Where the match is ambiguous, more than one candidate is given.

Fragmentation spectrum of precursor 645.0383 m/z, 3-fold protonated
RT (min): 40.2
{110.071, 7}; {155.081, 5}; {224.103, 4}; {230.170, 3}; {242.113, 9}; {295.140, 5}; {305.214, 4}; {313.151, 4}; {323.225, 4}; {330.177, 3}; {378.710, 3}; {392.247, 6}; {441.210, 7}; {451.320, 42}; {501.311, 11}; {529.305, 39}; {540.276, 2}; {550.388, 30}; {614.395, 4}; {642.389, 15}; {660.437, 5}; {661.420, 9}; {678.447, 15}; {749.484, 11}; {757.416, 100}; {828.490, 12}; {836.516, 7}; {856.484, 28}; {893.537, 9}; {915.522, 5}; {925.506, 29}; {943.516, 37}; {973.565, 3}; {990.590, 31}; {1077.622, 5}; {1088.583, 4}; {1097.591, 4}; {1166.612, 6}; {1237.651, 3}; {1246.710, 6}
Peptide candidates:
* [TMTpro]-SHIDVSPGSAQVK[TMTpro] [99%]
Modifications: a TMTpro tag on the N-terminus and a TMTpro tag on K13 | Elemental formula: C72[13C]14H143N19[15N]4O26 | Theoretical neutral mass: 1932.0926 Da | Mass error: +0.3 ppm | Share of listed intensity explained: 95% | Cleavages seen: 12 of 12 | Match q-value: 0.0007 | Measured neutral mass: 1932.093 Da | Specificity: one end was not made by the enzyme
Annotation: imm H (110.071), internal PG (155.081), internal SPG-H2O (224.103), internal SPG (242.113), whole tag (305.214), internal PGSA (313.151), b1 (392.247), internal PGSAQ (441.210), y1 (451.320), a2 (501.311), b2 (529.305), internal PGSAQV (540.276), y2 (550.388), a3 (614.395), b3 (642.389), y3-H2O (660.437), y3-NH3 (661.420), y3 (678.447), y4 (749.484), b4 (757.416), a5 (828.490), y5 (836.516), b5 (856.484), y6 (893.537), a6 (915.522), b6-H2O (925.506), b6 (943.516), y7-NH3 (973.565), y7 (990.590), y8 (1077.622), b8 (1097.591), b9-H2O (1166.612), b10-H2O (1237.651)

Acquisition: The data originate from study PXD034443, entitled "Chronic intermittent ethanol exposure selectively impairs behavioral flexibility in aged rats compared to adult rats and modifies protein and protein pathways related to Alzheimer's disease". The analysed material came from Rattus norvegicus. Conditions of this sample: material: hippocampus; time: aged (70 weeks old at start); tmt mix: ethanol gavage and water gavage rats; fraction: 2. Enzyme used for proteolysis: trypsin. Measured on Q Exactive HF.